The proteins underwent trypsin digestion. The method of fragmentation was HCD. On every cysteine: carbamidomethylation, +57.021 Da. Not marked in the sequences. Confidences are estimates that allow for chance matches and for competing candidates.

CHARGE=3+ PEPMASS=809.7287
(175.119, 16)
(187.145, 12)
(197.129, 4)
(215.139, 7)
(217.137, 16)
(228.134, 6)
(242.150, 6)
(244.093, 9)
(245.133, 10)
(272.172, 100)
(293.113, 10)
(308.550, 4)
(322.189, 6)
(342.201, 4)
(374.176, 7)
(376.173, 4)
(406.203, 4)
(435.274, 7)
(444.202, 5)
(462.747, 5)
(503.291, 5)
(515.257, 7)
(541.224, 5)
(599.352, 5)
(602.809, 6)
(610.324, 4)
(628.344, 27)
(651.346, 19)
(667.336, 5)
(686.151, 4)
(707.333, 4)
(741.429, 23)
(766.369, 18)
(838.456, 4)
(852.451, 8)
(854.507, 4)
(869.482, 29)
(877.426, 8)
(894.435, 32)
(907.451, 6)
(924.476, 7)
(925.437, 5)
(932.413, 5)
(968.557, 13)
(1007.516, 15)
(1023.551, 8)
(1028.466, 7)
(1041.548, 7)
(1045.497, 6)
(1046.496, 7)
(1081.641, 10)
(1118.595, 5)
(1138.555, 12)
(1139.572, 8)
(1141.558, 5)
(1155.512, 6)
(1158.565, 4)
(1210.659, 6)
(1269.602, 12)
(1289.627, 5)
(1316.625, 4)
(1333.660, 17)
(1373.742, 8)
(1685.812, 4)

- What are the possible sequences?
  MLEIDNSELIMMLQDSELFR
Est. probability: 99%

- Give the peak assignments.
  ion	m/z
y(7)	894.44
y(5)	651.35
y(6)	766.37
y(1)	175.12
a(2)	217.14
y(8)	1007.52
y(10)	1269.60
y(9)	1138.56
b(2)	245.13
y(19)-H2O^2	1139.57
y(3)	435.27
b(9)-NH3	1028.47
b(3)	374.18
b(9) iso1	1046.50
y(2)	322.19
b(9)	1045.50
b(8)	932.41
b(11)	1289.63
b(10)-NH3	1141.56
b(10)	1158.57
int IMM	376.17

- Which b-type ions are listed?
  b2, b3, b8, b9, b10 and b11.

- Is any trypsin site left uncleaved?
  No site was missed.

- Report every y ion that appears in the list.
  y1, y2, y3, y5, y6, y7, y8, y9 and y10.

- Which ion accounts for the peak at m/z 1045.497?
  m/z 1045.497, ion b(9), the first 9 residues (MLEIDNSEL), charge 1+.